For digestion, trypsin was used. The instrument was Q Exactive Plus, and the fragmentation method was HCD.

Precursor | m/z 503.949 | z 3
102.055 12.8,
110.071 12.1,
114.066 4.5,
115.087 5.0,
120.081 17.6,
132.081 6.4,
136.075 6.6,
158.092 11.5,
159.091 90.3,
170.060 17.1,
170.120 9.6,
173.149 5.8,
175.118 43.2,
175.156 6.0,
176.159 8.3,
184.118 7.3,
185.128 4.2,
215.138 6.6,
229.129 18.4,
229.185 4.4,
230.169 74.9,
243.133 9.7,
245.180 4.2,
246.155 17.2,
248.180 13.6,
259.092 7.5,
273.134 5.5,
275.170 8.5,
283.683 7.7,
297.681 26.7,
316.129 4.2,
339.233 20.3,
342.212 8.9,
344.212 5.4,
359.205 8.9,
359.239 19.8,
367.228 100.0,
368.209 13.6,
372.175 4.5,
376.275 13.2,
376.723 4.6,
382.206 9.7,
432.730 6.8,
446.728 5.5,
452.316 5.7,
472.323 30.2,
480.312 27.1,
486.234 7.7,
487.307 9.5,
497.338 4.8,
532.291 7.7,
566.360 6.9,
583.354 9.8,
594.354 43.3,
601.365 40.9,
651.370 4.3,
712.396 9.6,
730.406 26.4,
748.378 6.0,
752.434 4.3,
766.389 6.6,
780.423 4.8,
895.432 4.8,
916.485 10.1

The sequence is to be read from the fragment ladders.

The neutral mass calculated from the precursor m/z 503.949 and charge 3+ is 1508.825 Da.

y ions: C-terminus first, starting mass water plus a proton (19.018):
y1 175.118: +156.100 = R
y2 246.155: +71.037 = A
y3 359.239: +113.084 = L/I
y4 472.323: +113.084 = L/I
y5 601.365: +129.042 = E
y6 730.406: +129.041 = E
y7 916.485: +186.079 = W
Last y -> MH+ (whole peptide): 593.35 = a gap of unknown composition

The b ladder begins at 1.007 (a proton) and is read from the N-terminus:
b1 367.228: +366.221 = H with the terminal +229.16
b2 480.312: +113.084 = L/I
b3 594.354: +114.042 = N

The sequence assigned to this spectrum is [TMT6plex]-HINWEELLAR, and its computed mass is 1508.830 Da. Caveat: nothing in these steps tells L from I.

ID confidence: confident
Labelled peaks: 102.06 is immonium E; 110.07 is immonium H; 158.09 is y1-NH3; 159.09 is immonium W; 175.12 is y1; 184.12 is b1++; 185.13 is int. LA; 215.14 is int. EL-CO; 229.13 is y2-NH3; 230.17 is tag ion; 243.13 is int. EL; 246.16 is y2; 259.09 is int. EE; 297.68 is b3++; 316.13 is int. WE; 339.23 is a1; 342.21 is y3-NH3; 359.24 is y3; 367.23 is b1; 372.18 is int. EEL; 382.21 is b4-NH3++; 446.73 is b5-NH3++; 452.32 is a2; 472.32 is y4; 480.31 is b2; 566.36 is a3; 583.35 is y5-H2O; 594.35 is b3; 601.37 is y5; 712.40 is y6-H2O; 730.41 is y6; 916.49 is y7